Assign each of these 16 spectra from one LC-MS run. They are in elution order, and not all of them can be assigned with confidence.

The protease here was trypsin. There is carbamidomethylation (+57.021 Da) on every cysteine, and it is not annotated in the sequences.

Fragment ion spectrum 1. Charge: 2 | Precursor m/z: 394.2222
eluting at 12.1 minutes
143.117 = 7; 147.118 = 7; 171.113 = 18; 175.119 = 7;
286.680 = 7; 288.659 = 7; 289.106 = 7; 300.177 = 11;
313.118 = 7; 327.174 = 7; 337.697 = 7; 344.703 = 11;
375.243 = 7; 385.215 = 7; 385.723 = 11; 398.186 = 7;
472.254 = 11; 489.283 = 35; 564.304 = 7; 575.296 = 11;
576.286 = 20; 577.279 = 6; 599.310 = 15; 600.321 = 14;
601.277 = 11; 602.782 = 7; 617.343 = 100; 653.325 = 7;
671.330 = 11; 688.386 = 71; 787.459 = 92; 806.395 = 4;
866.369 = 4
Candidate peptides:
#1 VAQNSIR, probability 0.95
Peaks accounted for:
a2	143.117
b2	171.113
y1	175.119
y5-H2O(2+)	300.177
y6(2+)	344.703
y3	375.243
prec-H2O(2+)	385.215
prec-NH3(2+)	385.723
y4-NH3	472.254
y4	489.283
y5-H2O	599.310
y5-NH3	600.321
y5	617.343
y6-NH3	671.330
y6	688.386
prec	787.459

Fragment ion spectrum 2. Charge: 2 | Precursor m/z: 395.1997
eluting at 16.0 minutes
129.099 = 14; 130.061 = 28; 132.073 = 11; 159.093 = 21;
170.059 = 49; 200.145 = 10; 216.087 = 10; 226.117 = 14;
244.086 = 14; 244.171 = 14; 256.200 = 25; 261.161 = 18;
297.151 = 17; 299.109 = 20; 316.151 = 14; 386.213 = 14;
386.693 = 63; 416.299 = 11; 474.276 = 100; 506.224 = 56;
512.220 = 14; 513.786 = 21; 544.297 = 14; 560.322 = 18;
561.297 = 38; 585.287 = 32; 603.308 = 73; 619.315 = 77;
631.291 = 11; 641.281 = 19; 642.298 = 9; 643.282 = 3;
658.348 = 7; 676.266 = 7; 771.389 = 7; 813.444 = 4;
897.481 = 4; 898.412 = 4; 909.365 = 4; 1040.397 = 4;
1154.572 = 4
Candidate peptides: not identified

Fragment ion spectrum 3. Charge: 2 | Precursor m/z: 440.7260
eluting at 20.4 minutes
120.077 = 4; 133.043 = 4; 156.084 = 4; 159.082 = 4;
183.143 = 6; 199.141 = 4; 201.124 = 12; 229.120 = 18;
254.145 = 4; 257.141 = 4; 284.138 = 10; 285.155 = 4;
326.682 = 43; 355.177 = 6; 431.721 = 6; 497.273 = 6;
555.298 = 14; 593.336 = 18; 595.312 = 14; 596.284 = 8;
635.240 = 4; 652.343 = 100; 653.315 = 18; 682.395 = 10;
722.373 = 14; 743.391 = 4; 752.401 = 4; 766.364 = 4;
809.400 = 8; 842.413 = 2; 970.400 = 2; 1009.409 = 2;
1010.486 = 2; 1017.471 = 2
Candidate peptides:
#1 VEPLSAGAH, probability 0.70
Peaks accounted for:
int. SA	159.082
a2	201.124
b2	229.120
y3	284.138
y7(2+)	326.682
y4	355.177
prec-H2O(2+)	431.721
int. PLSAGA	497.273
y6	555.298
y7	652.343

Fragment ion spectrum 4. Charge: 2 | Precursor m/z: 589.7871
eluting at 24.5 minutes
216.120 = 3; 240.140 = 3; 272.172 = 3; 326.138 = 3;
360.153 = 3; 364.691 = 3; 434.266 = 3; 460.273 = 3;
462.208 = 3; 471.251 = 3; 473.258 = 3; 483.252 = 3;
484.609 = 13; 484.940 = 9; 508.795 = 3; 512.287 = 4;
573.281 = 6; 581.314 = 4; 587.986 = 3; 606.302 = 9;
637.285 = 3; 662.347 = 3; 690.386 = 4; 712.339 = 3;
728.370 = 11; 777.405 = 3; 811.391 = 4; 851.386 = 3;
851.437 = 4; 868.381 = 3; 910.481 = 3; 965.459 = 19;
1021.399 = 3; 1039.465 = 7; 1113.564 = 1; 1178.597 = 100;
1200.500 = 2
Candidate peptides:
#1 GRPFDYNGPR, probability 0.90
Peaks accounted for:
y2	272.172
b6-NH3(2+)	360.153
b5	573.281
y5	606.302
y7-NH3	851.386
y7	868.381
y8	965.459

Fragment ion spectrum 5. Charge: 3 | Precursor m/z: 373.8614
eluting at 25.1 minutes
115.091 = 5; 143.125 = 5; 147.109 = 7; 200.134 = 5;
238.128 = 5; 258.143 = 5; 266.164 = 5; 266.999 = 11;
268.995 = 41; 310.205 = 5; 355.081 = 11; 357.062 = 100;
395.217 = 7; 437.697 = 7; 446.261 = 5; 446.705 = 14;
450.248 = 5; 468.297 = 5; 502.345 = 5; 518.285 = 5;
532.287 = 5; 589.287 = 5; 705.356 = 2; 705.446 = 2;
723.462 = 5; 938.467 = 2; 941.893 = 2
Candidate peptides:
#1 DLQLLEM[+15.9949]NK, probability 0.60
#2 RSSSPSLNSGK, probability 0.05
Peaks accounted for, assuming the first:
y1	147.109

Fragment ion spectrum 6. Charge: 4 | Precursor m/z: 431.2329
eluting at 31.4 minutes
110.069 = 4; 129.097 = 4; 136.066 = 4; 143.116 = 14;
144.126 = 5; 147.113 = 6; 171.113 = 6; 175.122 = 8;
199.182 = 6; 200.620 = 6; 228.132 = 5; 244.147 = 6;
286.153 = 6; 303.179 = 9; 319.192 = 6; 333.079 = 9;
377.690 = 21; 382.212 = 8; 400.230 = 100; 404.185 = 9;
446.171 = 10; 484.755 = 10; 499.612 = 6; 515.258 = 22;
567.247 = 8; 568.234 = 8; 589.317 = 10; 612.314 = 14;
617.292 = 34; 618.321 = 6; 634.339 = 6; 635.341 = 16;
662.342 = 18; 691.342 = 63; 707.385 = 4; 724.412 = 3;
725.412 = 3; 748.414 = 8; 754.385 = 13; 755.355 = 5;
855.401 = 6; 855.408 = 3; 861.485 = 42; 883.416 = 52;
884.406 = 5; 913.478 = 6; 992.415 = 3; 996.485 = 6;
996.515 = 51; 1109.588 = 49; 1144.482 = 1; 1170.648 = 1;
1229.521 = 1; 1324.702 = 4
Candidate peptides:
#1 RSRDPPPPQPPPPQR, probability 0.70
Peaks accounted for:
y1	175.122
b3(2+)	200.620
b2	244.147
y2-NH3	286.153
y2	303.179
b3-H2O	382.212
b3	400.230
b4	515.258
b5	612.314
b6-H2O	691.342
y9-NH3	996.515

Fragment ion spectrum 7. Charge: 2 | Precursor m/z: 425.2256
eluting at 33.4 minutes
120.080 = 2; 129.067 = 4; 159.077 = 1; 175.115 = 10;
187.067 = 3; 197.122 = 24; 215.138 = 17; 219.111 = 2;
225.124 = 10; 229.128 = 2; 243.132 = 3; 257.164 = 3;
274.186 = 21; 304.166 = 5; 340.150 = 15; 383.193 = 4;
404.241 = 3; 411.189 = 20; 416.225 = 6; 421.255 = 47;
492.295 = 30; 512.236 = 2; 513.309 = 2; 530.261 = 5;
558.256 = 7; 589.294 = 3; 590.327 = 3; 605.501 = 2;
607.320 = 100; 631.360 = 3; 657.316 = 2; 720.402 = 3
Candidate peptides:
#1 EIDAFVR, probability 0.98
Peaks accounted for:
Imm-F	120.080
int. DA-CO	159.077
y1	175.115
int. DA	187.067
a2	215.138
int. AF	219.111
b2-H2O	225.124
b2	243.132
y2-NH3	257.164
y2	274.186
y5(2+)	304.166
b3-H2O	340.150
b4-H2O	411.189
prec-H2O(2+)	416.225
y3	421.255
y4	492.295
b5-H2O	558.256
y5	607.320
b6-H2O	657.316
y6	720.402

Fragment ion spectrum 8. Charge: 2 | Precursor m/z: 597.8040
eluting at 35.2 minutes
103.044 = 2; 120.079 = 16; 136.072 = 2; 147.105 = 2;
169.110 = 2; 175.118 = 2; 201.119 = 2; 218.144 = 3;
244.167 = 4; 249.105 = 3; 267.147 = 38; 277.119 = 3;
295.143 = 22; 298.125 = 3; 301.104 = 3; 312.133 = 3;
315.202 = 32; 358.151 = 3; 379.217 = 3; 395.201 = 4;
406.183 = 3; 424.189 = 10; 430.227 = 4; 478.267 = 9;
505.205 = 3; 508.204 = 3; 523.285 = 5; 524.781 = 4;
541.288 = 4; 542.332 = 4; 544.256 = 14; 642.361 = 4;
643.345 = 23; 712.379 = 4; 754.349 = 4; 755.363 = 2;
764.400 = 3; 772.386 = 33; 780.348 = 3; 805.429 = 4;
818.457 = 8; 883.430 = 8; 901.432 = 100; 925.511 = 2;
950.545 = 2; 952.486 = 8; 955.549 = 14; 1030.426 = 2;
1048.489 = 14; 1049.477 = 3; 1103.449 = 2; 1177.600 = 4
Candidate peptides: not identified

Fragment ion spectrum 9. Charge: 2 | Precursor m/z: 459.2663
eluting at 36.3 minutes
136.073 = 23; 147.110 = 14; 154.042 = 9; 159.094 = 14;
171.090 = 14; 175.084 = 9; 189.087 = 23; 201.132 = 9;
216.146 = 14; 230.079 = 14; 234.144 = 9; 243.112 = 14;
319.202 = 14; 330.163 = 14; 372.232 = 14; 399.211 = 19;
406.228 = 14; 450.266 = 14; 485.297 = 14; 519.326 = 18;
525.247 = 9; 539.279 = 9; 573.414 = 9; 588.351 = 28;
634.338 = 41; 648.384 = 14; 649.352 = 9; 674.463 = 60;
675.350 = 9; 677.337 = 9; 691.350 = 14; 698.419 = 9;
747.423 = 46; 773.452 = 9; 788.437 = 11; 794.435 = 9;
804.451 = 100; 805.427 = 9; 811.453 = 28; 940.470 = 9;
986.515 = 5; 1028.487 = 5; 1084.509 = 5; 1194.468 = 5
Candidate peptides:
#1 LGLDISATK, probability 0.98
Peaks accounted for:
y1	147.110
y3	319.202
b4	399.211
y4	406.228
prec-H2O(2+)	450.266
y5	519.326
y6	634.338
y7	747.423
y8	804.451

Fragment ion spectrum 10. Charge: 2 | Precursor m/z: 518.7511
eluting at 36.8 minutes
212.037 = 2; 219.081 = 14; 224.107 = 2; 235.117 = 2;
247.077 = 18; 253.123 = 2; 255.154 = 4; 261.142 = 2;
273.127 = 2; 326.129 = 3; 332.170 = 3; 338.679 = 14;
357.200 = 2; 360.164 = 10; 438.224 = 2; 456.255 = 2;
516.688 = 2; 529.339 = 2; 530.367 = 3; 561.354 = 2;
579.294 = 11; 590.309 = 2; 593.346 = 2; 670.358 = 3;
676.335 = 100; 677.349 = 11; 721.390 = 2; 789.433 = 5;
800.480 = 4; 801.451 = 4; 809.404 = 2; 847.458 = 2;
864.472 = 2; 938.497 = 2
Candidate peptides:
#1 MDNLSDTLK, probability 0.45
#2 DMLPGSYPR at M+1, probability 0.20
#3 MDLNSDTLK, probability 0.15
Peaks accounted for, assuming the first:
a2	219.081
b2	247.077

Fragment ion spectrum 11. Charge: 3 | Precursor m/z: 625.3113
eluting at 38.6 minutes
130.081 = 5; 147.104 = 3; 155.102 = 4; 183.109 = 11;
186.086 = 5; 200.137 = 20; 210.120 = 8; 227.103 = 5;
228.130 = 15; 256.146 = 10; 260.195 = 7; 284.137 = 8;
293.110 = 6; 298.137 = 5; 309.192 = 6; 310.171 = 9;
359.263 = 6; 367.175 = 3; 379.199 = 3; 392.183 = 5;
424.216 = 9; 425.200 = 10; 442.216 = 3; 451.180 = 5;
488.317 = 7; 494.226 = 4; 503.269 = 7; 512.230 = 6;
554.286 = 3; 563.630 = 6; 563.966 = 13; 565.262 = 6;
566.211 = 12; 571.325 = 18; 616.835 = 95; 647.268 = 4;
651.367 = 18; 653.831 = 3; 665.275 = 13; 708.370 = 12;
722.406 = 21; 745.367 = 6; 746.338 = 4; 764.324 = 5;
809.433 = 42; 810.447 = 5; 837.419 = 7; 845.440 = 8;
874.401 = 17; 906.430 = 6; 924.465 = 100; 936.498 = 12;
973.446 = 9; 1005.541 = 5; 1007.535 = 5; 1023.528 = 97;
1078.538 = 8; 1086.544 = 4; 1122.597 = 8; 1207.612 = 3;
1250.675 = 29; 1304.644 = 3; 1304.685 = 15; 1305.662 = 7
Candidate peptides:
#1 QQQQQLLASPTSGSADSK, probability 0.60
#2 YMNAIPTVTSYGNTTIK, probability 0.10
Peaks accounted for, assuming the first:
y1-NH3	130.081
b3-H2O	367.175
y9(2+)	425.200
y15(2+)	745.367
y16(2+)	809.433
b9-H2O	1007.535
b10	1122.597

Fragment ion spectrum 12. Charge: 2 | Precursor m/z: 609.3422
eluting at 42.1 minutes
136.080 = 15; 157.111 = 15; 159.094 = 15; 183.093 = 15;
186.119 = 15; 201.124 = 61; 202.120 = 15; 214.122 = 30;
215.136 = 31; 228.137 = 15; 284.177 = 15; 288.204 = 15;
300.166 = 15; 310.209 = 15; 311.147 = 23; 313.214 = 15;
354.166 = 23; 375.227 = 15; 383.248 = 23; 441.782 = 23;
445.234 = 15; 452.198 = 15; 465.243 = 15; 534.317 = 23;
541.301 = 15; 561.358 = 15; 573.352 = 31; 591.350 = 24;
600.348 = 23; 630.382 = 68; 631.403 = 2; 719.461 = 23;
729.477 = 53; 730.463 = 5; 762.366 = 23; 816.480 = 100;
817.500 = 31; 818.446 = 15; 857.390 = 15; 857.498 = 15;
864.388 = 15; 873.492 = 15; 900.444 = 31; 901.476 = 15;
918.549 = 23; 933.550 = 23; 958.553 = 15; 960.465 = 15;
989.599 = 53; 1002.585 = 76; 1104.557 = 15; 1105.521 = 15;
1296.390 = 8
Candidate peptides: unidentified

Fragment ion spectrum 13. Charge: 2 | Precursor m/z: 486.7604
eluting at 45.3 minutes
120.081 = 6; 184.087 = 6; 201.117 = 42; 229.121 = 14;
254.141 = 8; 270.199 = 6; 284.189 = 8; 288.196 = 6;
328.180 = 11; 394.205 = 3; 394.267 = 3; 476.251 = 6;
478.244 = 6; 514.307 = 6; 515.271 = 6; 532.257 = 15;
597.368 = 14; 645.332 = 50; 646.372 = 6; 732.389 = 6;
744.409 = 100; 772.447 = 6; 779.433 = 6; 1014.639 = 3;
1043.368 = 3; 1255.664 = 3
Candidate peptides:
#1 NNM[+15.9949]IVGVPL, probability 0.30
#2 NNM[+15.9949]IVGVPI, probability 0.30
#3 DIPAGTELR at M+1, probability 0.15
Peaks accounted for, assuming the first:
prec-NH3(2+)	478.244
y7	744.409

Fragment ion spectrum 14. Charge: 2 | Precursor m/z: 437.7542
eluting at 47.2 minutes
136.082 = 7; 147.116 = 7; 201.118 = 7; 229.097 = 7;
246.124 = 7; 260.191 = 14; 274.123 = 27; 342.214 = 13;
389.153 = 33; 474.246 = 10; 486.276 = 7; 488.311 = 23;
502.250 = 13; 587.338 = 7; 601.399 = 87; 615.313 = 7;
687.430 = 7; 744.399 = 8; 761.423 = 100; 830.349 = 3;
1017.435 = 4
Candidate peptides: unidentified

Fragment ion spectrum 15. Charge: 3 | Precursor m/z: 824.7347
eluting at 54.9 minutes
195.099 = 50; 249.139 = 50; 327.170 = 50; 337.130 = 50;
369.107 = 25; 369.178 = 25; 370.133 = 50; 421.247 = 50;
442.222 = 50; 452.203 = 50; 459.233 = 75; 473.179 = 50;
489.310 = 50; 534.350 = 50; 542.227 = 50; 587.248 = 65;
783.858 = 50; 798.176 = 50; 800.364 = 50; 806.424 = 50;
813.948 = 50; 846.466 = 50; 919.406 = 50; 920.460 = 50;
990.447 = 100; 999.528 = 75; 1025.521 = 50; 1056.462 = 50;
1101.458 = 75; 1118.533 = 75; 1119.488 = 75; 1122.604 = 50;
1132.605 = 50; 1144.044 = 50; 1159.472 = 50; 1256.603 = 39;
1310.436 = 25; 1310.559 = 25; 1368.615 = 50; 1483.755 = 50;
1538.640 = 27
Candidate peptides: unknown

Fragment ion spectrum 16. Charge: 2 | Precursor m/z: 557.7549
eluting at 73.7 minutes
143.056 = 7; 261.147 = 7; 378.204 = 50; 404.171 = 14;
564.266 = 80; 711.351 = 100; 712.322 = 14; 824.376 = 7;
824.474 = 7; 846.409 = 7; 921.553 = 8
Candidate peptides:
#1 CDKCFTRK, probability 0.60
Peaks accounted for:
b3	404.171
y5	711.351